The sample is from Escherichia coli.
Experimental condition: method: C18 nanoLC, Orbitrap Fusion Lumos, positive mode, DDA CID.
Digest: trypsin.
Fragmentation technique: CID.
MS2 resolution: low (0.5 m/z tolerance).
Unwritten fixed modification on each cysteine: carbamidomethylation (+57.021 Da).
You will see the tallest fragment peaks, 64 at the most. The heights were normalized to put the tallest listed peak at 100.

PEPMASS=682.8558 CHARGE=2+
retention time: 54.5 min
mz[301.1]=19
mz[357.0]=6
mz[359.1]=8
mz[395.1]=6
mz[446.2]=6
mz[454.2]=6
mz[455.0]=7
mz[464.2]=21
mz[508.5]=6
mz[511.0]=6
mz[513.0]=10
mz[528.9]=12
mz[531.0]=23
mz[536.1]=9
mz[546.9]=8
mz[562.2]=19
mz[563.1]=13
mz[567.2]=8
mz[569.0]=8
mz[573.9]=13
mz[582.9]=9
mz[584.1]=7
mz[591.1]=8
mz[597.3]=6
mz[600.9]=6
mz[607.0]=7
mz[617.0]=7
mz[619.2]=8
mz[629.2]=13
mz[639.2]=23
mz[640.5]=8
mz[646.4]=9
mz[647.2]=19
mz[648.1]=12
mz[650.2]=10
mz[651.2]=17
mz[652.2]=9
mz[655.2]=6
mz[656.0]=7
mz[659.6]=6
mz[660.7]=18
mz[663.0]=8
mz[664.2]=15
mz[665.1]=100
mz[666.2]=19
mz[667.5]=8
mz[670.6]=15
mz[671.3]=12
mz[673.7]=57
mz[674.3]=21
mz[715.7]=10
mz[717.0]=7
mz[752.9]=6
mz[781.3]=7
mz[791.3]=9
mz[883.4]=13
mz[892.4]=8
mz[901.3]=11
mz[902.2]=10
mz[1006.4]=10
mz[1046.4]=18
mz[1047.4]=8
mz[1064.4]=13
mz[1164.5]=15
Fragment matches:
301.1,y3
359.1,b4
446.2,y4-18
455.0,b5-18
464.2,y4
582.9,y11^2
639.2,y12^2
673.7,prec-18^2
791.3,y7
883.4,b9-18
892.4,y8
901.3,b9
1006.4,y9
1046.4,b10-18
1064.4,b10
1164.5,y11
Interpretation: SIGTNTIDVYPGK
Reliability: 99%
Mods: none
Chemical formula: C60H97N15O21
Calculated monoisotopic mass: 1363.6983 Da
Mass error: -1.0 ppm
Intensity explained: 30%
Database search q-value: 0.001
Order not fixed by the main ion series: G3-T4, I7-V9, P11-K13